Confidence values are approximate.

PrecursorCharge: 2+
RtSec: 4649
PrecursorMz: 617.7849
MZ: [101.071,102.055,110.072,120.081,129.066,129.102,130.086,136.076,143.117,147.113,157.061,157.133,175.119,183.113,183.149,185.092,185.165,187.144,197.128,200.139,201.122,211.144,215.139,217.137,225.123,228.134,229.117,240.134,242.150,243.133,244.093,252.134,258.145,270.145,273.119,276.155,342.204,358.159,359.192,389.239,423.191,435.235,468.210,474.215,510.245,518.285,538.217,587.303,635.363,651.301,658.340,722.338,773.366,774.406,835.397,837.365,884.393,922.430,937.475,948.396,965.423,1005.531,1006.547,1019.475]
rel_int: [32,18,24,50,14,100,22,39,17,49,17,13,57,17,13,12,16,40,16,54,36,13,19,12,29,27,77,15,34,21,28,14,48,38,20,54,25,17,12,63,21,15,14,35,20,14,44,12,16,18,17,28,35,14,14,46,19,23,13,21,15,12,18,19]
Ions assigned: y1 +K at 147.113; y2 +E at 276.155; y3 +M(ox) at 423.191; y4 +D at 538.217; y5 +I at 651.301; y6 +A at 722.338; y7 +D at 837.365; y8 +Q at 965.423; b1 +(fo)-Q at 157.061; b2 +I at 270.145; y1-H2O at 129.102; y1-NH3 at 130.086; y2-H2O at 258.145; y3-CH4SO at 359.192; y5-CH4SO at 587.303; y6-CH4SO at 658.340; y7-CH4SO at 773.366; y8-NH3 at 948.396; y8-H2O²⁺ at 474.215; b2-H2O at 252.134; a1 at 129.066; a2 at 242.150; imm Q at 101.071; imm E at 102.055
Peptide candidates: {"(fo)-QIQDAIDM(ox)EK": "85%"}
Modified residues: formylation on the N-terminus and oxidation on M8; Elemental formula: C50H83N13O21S; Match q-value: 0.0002; From protein: ATP synthase peripheral stalk subunit b, mitochondrial (Atp5pb, Q9CQQ7); Protein positions: 145-154; Species: Mus musculus; Measured neutral mass: 1233.555 Da; Stretches of unproven order: none

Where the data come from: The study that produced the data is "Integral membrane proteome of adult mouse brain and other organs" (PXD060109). The sample was taken from Mus musculus. The sample: genotype: wild type; material: skeletal muscle; extract: integral membrane fraction (carbonate-extracted); time: adult. The digest was prepared with trypsin.